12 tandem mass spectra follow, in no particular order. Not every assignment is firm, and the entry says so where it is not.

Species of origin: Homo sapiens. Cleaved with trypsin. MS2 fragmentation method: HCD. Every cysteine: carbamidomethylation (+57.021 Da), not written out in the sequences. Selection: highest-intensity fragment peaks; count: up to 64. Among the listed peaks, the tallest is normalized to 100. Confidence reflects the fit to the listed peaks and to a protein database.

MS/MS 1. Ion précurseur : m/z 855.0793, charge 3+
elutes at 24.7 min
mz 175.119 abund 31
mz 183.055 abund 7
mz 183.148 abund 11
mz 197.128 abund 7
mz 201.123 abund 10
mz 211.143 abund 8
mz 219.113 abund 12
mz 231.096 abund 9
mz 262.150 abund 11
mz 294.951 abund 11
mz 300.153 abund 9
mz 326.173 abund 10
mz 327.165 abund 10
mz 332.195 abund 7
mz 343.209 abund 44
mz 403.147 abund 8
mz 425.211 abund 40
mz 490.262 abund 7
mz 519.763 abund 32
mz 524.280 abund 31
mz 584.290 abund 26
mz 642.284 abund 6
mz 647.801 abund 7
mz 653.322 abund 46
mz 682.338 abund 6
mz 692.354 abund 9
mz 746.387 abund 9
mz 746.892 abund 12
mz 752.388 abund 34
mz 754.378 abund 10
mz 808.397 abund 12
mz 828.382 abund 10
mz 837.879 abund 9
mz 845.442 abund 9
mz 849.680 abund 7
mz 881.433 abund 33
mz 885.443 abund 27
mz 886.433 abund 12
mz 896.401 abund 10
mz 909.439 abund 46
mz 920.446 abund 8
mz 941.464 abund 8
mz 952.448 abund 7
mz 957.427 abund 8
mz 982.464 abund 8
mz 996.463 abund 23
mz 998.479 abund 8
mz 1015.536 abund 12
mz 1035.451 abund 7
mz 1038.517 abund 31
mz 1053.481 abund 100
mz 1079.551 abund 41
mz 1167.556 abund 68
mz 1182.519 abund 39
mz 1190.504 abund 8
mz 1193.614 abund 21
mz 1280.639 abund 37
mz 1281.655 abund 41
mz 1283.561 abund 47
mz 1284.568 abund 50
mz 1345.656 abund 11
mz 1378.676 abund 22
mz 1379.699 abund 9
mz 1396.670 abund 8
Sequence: (+42.01)-LPPPADYNKEITEGDEVEVYSR
Match probability: 95%
Other possibilities: n/a
Protein match: RNA-binding protein FXR2 (FXR2, P51116); Taxon: Homo sapiens; Residues whose order the peaks leave open: L1-K9
Marked peaks:
m/z 175.119: y1
m/z 231.096: int TE
m/z 262.150: y2
m/z 327.165: y5 2+
m/z 332.195: b3-H2O
m/z 403.147: int TEGD
m/z 425.211: y3
m/z 519.763: b9 2+
m/z 524.280: y4
m/z 584.290: b10 2+
m/z 642.284: y11 2+
m/z 653.322: y5
m/z 682.338: b12-H2O 2+
m/z 752.388: y6
m/z 881.433: y7
m/z 957.427: y16-NH3 2+
m/z 996.463: y8
m/z 1035.451: y9-H2O
m/z 1038.517: b9
m/z 1053.481: y9
m/z 1167.556: b10
m/z 1182.519: y10
m/z 1280.639: b11
m/z 1283.561: y11
m/z 1284.568: y11 iso1
m/z 1396.670: y12

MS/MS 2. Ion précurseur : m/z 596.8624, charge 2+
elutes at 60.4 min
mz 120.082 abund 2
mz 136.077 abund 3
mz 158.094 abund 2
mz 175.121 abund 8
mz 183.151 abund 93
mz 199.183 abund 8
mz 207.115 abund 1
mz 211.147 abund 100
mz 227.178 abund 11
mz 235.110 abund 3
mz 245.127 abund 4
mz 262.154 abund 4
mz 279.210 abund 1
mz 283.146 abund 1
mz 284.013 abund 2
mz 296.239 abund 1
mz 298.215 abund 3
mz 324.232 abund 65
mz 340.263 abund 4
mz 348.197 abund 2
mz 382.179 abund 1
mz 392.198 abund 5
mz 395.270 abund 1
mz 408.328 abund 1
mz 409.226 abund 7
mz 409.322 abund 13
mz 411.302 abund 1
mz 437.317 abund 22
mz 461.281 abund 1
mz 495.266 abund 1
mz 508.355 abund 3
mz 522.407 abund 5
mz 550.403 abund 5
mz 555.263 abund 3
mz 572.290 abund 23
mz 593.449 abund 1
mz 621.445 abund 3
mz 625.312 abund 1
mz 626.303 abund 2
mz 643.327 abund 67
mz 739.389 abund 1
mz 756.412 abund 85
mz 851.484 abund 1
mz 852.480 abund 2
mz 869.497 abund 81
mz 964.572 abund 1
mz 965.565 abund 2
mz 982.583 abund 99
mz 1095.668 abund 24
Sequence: PLLLLAYFSR
Match probability: 99%
Other possibilities: n/a
Protein match: Interleukin-17 receptor E (IL17RE, Q8NFR9); Taxon: Homo sapiens; Residues whose order the peaks leave open: none
Marked peaks:
m/z 120.082: F immonium
m/z 136.077: Y immonium
m/z 158.094: y1-NH3
m/z 175.121: y1
m/z 183.151: a2
m/z 199.183: int LL-CO
m/z 207.115: int AY-CO
m/z 211.147: b2
m/z 227.178: int LL
m/z 235.110: int AY
m/z 245.127: y2-NH3
m/z 262.154: y2
m/z 296.239: a3
m/z 298.215: int LLA
m/z 324.232: b3
m/z 340.263: int LLL
m/z 348.197: int LAY
m/z 382.179: int AYF
m/z 392.198: y3-NH3
m/z 409.226: y3
m/z 409.322: a4
m/z 411.302: int LLLA
m/z 437.317: b4
m/z 461.281: int LLAY
m/z 495.266: int LAYF
m/z 522.407: a5
m/z 550.403: b5
m/z 555.263: y4-NH3
m/z 572.290: y4
m/z 593.449: a6
m/z 621.445: b6
m/z 625.312: y5-H2O
m/z 626.303: y5-NH3
m/z 643.327: y5
m/z 739.389: y6-NH3
m/z 756.412: y6
m/z 851.484: y7-H2O
m/z 869.497: y7
m/z 964.572: y8-H2O
m/z 965.565: y8-NH3
m/z 982.583: y8
m/z 1095.668: y9

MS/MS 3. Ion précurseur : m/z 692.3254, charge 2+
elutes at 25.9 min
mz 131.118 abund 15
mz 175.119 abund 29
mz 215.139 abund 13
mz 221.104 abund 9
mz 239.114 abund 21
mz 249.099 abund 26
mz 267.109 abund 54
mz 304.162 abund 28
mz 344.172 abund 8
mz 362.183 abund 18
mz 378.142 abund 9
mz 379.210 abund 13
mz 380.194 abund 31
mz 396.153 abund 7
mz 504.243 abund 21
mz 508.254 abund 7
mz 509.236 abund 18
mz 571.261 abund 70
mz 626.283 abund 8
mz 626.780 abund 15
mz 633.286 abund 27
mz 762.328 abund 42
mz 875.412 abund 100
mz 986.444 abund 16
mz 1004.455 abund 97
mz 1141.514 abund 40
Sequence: LQ(+0.98)HELEEAEER
Match probability: 45%
Other possibilities: IQ(+0.98)HELEEAEER - 45%; LQHELEEAEER picked at isotope +1 - 10%
Marked peaks for the leading candidate:
m/z 175.119: y1
m/z 215.139: a2
m/z 239.114: int Q(+0.98)H-CO
m/z 267.109: int Q(+0.98)H
m/z 304.162: y2
m/z 362.183: b3-H2O
m/z 378.142: int Q(+0.98)HE-H2O
m/z 380.194: b3
m/z 396.153: int Q(+0.98)HE
m/z 504.243: y4
m/z 509.236: b4
m/z 571.261: y9 2+
m/z 626.780: y10-H2O 2+
m/z 633.286: y5
m/z 762.328: y6
m/z 875.412: y7
m/z 986.444: y8-H2O
m/z 1004.455: y8
m/z 1141.514: y9

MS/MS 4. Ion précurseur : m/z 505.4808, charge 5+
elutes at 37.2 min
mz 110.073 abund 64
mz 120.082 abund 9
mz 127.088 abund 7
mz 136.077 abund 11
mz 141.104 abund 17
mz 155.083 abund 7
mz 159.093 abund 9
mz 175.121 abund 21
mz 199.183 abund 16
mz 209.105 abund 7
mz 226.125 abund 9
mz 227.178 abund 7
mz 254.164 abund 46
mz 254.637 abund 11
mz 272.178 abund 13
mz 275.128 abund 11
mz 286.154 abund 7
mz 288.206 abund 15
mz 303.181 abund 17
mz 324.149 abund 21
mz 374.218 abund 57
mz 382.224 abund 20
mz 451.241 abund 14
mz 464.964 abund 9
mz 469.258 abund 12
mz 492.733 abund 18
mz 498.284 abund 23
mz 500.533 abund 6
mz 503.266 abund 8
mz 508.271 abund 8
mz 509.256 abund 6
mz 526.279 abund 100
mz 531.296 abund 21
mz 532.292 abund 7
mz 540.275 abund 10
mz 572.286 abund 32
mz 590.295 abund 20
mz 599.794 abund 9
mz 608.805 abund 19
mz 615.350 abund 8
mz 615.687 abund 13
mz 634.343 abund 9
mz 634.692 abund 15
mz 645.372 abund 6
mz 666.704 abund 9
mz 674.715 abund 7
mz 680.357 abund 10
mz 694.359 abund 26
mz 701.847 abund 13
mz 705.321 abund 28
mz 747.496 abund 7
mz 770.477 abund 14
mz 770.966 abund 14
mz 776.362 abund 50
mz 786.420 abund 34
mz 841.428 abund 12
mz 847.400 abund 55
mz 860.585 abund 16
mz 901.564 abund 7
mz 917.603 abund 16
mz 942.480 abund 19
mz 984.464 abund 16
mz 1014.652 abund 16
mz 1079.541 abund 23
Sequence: RPQSGPGPARPVLLLHAADSEAQR
Match probability: 99%
Other possibilities: n/a
Protein match: Interleukin-17 receptor E (IL17RE, Q8NFR9); Taxon: Homo sapiens; Residues whose order the peaks leave open: R1-P2, P6-G7, P8-L15
Marked peaks:
m/z 110.073: H immonium
m/z 127.088: int GP-CO
m/z 155.083: int GP
m/z 175.121: y1
m/z 199.183: int LL-CO
m/z 209.105: int HA
m/z 226.125: b4-H2O 2+
m/z 227.178: int LL
m/z 254.164: b2
m/z 254.637: b5-H2O 2+
m/z 286.154: y2-NH3
m/z 303.181: y2
m/z 374.218: y3
m/z 382.224: b3
m/z 451.241: b4-H2O
m/z 469.258: b4
m/z 492.733: y9 2+
m/z 498.284: a5
m/z 503.266: y4
m/z 508.271: b5-H2O
m/z 509.256: b5-NH3
m/z 526.279: b5
m/z 540.275: y10-H2O 2+
m/z 572.286: y5-H2O
m/z 590.295: y5
m/z 615.350: y17 3+
m/z 615.687: y17 3+ iso1
m/z 645.372: b19 3+
m/z 666.704: y19 3+
m/z 680.357: b7
m/z 705.321: y6
m/z 776.362: y7
m/z 847.400: y8
m/z 984.464: y9
m/z 1079.541: y10-H2O

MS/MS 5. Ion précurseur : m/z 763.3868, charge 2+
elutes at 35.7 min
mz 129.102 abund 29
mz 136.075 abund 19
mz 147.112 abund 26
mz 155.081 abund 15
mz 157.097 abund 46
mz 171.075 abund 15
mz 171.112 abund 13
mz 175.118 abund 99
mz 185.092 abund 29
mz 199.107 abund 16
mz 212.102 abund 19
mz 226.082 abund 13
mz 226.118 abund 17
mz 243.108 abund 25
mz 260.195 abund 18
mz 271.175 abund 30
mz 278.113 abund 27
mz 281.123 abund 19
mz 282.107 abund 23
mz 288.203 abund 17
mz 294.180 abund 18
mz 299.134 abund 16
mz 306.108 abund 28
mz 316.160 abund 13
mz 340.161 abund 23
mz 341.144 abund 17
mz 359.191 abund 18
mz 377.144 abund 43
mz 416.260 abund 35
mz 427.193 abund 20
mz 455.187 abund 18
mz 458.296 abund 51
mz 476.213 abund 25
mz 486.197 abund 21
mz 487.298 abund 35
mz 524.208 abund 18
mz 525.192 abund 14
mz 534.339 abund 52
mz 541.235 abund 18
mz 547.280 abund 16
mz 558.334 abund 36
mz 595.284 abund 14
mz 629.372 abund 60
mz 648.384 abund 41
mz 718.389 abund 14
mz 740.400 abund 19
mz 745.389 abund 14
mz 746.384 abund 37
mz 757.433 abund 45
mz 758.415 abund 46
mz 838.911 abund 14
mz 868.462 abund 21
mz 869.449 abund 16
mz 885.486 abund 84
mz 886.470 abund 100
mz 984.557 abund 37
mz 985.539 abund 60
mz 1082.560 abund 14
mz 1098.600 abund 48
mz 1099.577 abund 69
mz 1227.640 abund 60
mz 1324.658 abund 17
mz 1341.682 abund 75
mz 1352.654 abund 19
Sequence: SPNQNVQQ(+0.98)AAAGALR
Match probability: 55%
Other possibilities: SPNQNVQ(+0.98)QAAAGALR - 40%; SPNQN(+0.98)VQQAAAGALR - 5%
The doubt is over which residue is modified.
Protein match: Plakophilin-1 (PKP1, Q13835); Taxon: Homo sapiens
Marked peaks for the leading candidate:
m/z 157.097: a2
m/z 175.118: y1
m/z 185.092: b2
m/z 212.102: int PN
m/z 243.108: int NQ
m/z 271.175: y2-NH3
m/z 281.123: b3-H2O
m/z 282.107: b3-NH3
m/z 288.203: y2
m/z 299.134: b3
m/z 340.161: int PNQ
m/z 416.260: y4
m/z 427.193: b4
m/z 487.298: y5
m/z 524.208: b5-NH3
m/z 541.235: b5
m/z 558.334: y6
m/z 629.372: y7
m/z 758.415: y8
m/z 869.449: y9-NH3
m/z 886.470: y9
m/z 985.539: y10
m/z 1082.560: y11-NH3
m/z 1099.577: y11
m/z 1227.640: y12
m/z 1324.658: y13-NH3
m/z 1341.682: y13

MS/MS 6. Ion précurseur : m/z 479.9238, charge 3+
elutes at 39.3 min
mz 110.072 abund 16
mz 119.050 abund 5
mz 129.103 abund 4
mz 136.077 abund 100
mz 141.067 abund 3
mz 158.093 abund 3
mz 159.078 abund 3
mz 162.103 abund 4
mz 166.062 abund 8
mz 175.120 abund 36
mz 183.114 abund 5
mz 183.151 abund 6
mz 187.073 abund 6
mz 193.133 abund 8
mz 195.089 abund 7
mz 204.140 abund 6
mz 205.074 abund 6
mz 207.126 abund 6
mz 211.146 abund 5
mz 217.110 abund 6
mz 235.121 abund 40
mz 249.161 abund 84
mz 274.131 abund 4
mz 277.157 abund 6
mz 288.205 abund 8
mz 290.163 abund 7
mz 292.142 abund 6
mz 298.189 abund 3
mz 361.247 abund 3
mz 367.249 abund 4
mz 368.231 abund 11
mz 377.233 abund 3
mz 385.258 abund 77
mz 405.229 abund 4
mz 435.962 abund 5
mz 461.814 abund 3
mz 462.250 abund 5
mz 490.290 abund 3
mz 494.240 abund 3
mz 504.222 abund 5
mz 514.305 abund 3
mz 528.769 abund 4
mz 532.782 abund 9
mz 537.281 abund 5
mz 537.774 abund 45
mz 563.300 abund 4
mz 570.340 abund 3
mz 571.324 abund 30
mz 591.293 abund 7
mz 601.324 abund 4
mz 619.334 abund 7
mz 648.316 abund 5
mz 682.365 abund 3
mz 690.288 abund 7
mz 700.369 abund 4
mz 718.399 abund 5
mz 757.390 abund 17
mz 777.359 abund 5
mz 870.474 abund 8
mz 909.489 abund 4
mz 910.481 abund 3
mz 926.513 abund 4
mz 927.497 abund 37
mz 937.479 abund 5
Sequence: YLPHGLGEGQ(+0.98)PLR
Match probability: 99%
Other possibilities: n/a
Protein match: Metallo-beta-lactamase domain-containing protein 1 (MBLAC1, A4D2B0); Taxon: Homo sapiens; Residues whose order the peaks leave open: Y1-L2
Marked peaks:
m/z 110.072: H immonium
m/z 136.077: Y immonium
m/z 158.093: y1-NH3
m/z 159.078: int GE-CO
m/z 175.120: y1
m/z 183.151: int LP-CO
m/z 187.073: int GE
m/z 193.133: y3 2+
m/z 195.089: int HG
m/z 207.126: int PH-CO
m/z 211.146: int LP
m/z 235.121: int PH
m/z 249.161: a2
m/z 277.157: b2
m/z 288.205: y2
m/z 292.142: int PHG
m/z 367.249: y3-H2O
m/z 368.231: y3-NH3
m/z 385.258: y3
m/z 405.229: int LPHG
m/z 462.250: int PHGLG
m/z 514.305: y4
m/z 532.782: y10 2+
m/z 571.324: y5
m/z 591.293: int PHGLGE
m/z 700.369: y6
m/z 757.390: y7
m/z 870.474: y8
m/z 909.489: y9-H2O
m/z 927.497: y9

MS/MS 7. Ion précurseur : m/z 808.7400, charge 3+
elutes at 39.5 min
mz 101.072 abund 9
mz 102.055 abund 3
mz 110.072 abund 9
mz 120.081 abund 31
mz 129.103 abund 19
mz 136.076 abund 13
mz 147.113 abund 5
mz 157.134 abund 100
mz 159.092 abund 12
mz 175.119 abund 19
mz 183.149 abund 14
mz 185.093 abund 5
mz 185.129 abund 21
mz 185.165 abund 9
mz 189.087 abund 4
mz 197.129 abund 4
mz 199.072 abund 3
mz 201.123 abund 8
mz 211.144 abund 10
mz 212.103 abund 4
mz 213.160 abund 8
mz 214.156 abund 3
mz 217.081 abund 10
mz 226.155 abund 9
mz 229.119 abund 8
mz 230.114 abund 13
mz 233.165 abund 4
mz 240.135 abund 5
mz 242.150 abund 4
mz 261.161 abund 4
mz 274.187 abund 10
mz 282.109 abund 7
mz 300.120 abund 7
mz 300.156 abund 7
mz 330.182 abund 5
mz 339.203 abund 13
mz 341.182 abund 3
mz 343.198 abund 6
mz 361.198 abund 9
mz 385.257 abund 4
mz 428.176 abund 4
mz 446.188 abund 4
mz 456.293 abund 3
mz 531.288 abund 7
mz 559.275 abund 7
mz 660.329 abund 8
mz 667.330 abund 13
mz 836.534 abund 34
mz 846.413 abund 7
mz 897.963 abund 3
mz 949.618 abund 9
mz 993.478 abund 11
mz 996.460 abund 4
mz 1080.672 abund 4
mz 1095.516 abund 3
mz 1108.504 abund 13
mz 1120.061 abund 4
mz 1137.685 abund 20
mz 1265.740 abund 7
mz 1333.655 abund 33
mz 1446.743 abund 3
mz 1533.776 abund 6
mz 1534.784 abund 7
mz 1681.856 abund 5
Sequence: AIDTTQ(+0.98)LFSLPKDFWEQEVR
Match probability: 75%
Other possibilities: AIDTTQLFSLPKDFWEQEVR picked at isotope +1 - 20%
Either deamidation, or the instrument picked a heavier isotope.
Protein match: Phosphoenolpyruvate carboxykinase [GTP], mitochondrial (PCK2, Q16822); Taxon: Homo sapiens
Marked peaks for the leading candidate:
m/z 101.072: Q immonium
m/z 102.055: E immonium
m/z 120.081: F immonium
m/z 157.134: a2
m/z 159.092: W immonium
m/z 175.119: y1
m/z 183.149: int LP-CO
m/z 185.129: b2
m/z 189.087: int DT-CO
m/z 199.072: int DT-H2O
m/z 201.123: int SL
m/z 211.144: int LP
m/z 217.081: int DT
m/z 226.155: int PK
m/z 229.119: int ID
m/z 233.165: int LF-CO
m/z 261.161: int LF
m/z 274.187: y2
m/z 300.156: b3
m/z 341.182: int PKD
m/z 531.288: y4
m/z 660.329: y5
m/z 667.330: y10 2+
m/z 846.413: y6
m/z 993.478: y7
m/z 1108.504: y8
m/z 1333.655: y10
m/z 1446.743: y11
m/z 1533.776: y12
m/z 1534.784: y12 iso1

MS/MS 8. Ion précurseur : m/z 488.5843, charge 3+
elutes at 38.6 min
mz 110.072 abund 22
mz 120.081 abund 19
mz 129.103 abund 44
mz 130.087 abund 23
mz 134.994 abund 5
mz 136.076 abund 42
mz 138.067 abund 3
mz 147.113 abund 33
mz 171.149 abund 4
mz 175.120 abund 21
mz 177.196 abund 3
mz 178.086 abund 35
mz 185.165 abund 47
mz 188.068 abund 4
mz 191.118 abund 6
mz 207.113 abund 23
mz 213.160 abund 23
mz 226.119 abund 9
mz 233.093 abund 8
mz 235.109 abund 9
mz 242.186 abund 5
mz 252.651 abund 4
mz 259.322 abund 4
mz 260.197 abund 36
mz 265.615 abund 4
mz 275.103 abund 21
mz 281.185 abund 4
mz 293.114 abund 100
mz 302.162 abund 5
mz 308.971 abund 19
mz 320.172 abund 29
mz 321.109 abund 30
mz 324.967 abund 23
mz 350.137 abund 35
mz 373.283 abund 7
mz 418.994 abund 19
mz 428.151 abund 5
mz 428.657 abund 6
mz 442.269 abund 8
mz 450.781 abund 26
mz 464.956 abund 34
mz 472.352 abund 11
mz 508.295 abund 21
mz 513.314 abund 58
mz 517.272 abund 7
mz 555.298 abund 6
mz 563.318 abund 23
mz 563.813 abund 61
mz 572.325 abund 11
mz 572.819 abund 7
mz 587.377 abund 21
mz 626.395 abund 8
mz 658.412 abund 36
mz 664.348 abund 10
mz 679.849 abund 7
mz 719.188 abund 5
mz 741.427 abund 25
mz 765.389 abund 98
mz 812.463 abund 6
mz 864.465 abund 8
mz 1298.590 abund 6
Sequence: (+42.01)-DYQDNKADVILK
Match probability: 99%
Other possibilities: n/a
Residues whose order the peaks leave open: D1-Y2, N5-K6
Marked peaks:
m/z 129.103: y1-H2O
m/z 130.087: y1-NH3
m/z 136.076: Y immonium
m/z 147.113: y1
m/z 242.186: y2-H2O
m/z 260.197: y2
m/z 293.114: a2
m/z 321.109: b2
m/z 373.283: y3
m/z 442.269: y8-NH3 2+
m/z 450.781: y8 2+
m/z 472.352: y4
m/z 508.295: y9 2+
m/z 563.318: y10-H2O 2+
m/z 563.813: y10-NH3 2+
m/z 572.325: y10 2+
m/z 587.377: y5
m/z 658.412: y6

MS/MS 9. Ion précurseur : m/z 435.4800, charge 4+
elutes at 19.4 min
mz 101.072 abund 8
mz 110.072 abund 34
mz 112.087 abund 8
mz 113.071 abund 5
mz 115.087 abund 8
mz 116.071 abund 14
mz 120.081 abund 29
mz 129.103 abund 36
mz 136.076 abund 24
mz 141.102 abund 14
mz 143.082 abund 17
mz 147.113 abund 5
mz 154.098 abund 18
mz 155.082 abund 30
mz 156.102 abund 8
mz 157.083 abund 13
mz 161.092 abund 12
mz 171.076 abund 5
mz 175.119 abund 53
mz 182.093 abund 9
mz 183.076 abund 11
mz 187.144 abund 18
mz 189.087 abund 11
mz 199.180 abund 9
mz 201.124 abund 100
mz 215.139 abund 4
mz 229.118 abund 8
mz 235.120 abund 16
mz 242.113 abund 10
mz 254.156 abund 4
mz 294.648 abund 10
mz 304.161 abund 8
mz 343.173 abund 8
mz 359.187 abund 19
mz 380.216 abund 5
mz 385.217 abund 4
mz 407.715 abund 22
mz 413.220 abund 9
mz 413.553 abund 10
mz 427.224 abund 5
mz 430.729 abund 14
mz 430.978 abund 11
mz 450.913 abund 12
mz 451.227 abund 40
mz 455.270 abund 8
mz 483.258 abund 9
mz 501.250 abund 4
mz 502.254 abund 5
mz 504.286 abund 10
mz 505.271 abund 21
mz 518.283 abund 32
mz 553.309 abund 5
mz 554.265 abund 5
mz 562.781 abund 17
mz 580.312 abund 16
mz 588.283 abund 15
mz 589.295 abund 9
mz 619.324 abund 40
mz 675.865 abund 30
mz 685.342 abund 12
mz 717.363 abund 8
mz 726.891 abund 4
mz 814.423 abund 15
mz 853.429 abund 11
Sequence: QASTLIDRPAPHFER picked at isotope +1
Match probability: 90%
Other possibilities: n/a
Protein match: Band 4.1-like protein 2 (EPB41L2, O43491); Taxon: Homo sapiens; Residues whose order the peaks leave open: Q1-T4, P9-A10
Marked peaks:
m/z 101.072: a1
m/z 110.072: H immonium
m/z 112.087: R-NH3 immonium
m/z 120.081: F immonium
m/z 161.092: int ST-CO
m/z 171.076: int ST-H2O
m/z 175.119: y1
m/z 182.093: b2-H2O
m/z 183.076: b2-NH3
m/z 187.144: int TL-CO
m/z 189.087: int ST
m/z 215.139: int TL
m/z 229.118: y5 3+
m/z 235.120: int PH
m/z 294.648: y4 2+
m/z 304.161: y2
m/z 343.173: y5 2+
m/z 385.217: int IDR
m/z 413.220: y10 3+
m/z 413.553: y10 3+ iso1
m/z 427.224: y7 2+
m/z 430.729: precursor-H2O 4+
m/z 430.978: precursor-NH3 4+
m/z 450.913: y11 3+
m/z 451.227: y3
m/z 483.258: b5-H2O
m/z 505.271: y8 2+
m/z 518.283: b10-H2O 2+
m/z 554.265: y9-NH3 2+
m/z 562.781: y9 2+
m/z 588.283: y4
m/z 619.324: y10 2+
m/z 675.865: y11 2+
m/z 685.342: y5
m/z 853.429: y7

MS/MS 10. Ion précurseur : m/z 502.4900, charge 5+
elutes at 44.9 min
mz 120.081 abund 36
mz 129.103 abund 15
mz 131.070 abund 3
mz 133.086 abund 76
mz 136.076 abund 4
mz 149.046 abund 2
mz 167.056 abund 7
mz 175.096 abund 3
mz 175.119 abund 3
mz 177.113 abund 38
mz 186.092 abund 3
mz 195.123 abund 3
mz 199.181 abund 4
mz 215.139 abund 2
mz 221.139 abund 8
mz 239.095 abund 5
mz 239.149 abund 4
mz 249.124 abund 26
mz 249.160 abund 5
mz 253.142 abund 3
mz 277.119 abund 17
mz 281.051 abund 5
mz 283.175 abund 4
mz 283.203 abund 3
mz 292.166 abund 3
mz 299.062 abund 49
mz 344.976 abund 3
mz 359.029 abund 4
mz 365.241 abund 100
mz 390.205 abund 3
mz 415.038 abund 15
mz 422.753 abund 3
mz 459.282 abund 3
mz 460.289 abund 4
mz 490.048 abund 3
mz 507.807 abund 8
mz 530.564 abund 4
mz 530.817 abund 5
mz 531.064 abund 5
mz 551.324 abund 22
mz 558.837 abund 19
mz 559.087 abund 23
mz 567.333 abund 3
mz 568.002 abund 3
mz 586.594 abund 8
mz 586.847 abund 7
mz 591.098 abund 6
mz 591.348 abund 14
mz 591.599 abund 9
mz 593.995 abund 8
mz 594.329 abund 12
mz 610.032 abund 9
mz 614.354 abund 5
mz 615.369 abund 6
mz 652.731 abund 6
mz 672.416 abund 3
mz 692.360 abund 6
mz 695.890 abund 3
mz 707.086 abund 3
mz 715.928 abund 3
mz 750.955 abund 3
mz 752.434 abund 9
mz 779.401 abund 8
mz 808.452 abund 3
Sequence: FELYKKAQASLKSGLDLRSVVR
Match probability: 90%
Other possibilities: n/a
Protein match: MOB kinase activator 3C (MOB3C, Q70IA8); Taxon: Homo sapiens; Residues whose order the peaks leave open: F1-E2, A7-Q8, A9-L11, G14-L15, L17-R18, S19-V21
Marked peaks:
m/z 120.081: F immonium
m/z 136.076: Y immonium
m/z 175.119: y1
m/z 249.124: a2
m/z 277.119: b2
m/z 365.241: y6 2+
m/z 390.205: b3
m/z 422.753: y7 2+
m/z 460.289: y4
m/z 507.807: y9 2+
m/z 551.324: y10 2+
m/z 567.333: y16 3+
m/z 593.995: b16 3+
m/z 594.329: b16 3+ iso1
m/z 610.032: y17 3+
m/z 615.369: y11 2+
m/z 652.731: y18 3+
m/z 695.890: b12-NH3 2+
m/z 707.086: y19 3+
m/z 750.955: y14 2+

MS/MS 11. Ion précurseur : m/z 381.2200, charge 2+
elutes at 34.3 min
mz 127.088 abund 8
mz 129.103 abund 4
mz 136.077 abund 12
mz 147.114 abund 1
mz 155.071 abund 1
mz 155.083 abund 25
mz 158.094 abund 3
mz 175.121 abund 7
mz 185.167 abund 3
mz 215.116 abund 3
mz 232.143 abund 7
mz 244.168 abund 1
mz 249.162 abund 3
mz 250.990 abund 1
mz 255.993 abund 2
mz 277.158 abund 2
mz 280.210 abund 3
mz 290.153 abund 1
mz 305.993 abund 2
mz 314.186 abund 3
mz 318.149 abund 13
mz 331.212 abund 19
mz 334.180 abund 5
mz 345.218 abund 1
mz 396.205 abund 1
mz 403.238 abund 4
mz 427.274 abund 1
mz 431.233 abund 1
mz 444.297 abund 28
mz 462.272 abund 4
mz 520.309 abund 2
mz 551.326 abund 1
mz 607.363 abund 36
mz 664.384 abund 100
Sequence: PGYLVGR
Match probability: 99%
Other possibilities: n/a
Protein match: Carboxypeptidase N catalytic chain (CPN1, P15169); Taxon: Homo sapiens; Residues whose order the peaks leave open: none
Marked peaks:
m/z 127.088: a2
m/z 136.077: Y immonium
m/z 155.083: b2
m/z 158.094: y1-NH3
m/z 175.121: y1
m/z 215.116: y2-NH3
m/z 232.143: y2
m/z 249.162: int YL-CO
m/z 277.158: int YL
m/z 290.153: a3
m/z 314.186: y3-NH3
m/z 318.149: b3
m/z 331.212: y3
m/z 334.180: int GYL
m/z 403.238: a4
m/z 427.274: y4-NH3
m/z 431.233: b4
m/z 444.297: y4
m/z 607.363: y5
m/z 664.384: y6

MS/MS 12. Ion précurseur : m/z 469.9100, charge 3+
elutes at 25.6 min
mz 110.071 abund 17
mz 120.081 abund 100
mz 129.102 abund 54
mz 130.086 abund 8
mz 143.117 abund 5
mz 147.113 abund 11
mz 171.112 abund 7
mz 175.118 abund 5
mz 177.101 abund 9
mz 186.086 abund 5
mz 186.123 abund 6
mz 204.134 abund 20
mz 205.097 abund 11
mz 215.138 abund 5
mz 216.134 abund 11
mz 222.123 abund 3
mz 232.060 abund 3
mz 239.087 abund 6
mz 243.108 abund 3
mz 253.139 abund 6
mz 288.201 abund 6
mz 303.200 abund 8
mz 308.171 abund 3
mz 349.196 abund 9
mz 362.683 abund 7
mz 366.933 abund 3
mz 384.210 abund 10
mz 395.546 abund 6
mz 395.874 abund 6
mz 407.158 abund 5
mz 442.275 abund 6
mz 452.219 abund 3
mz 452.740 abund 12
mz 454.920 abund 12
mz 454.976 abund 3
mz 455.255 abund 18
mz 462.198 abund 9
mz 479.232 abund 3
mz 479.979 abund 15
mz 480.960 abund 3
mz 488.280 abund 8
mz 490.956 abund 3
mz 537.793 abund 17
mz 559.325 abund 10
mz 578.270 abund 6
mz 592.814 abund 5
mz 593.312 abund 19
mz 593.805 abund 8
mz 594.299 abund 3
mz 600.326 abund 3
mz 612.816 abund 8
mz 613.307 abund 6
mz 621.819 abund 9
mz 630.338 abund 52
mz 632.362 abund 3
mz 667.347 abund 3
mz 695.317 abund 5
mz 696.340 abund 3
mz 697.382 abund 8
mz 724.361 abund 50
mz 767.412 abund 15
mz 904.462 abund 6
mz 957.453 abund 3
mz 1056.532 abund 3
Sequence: FGQGIHHAAGQVGK picked at isotope +1
Match probability: 80%
Other possibilities: FGQ(+0.98)GIHHAAGQVGK - 10%
Either deamidation, or the instrument picked a heavier isotope.
Protein match: Suprabasin (SBSN, Q6UWP8); Taxon: Homo sapiens
Marked peaks for the leading candidate:
m/z 110.071: H immonium
m/z 120.081: F immonium
m/z 129.102: y1-H2O
m/z 130.086: y1-NH3
m/z 143.117: int GI-CO
m/z 147.113: y1
m/z 171.112: int GI
m/z 177.101: a2
m/z 186.086: int GQ
m/z 186.123: y2-H2O
m/z 204.134: y2
m/z 205.097: b2
m/z 216.134: y4 2+
m/z 243.108: int GQG
m/z 303.200: y3
m/z 308.171: int GIH
m/z 384.210: y8 2+
m/z 452.740: y9 2+
m/z 488.280: y5
m/z 537.793: y11 2+
m/z 559.325: y6
m/z 593.312: y12-NH3 2+
m/z 621.819: b13-H2O 2+
m/z 630.338: y13 2+
m/z 767.412: y8
m/z 904.462: y9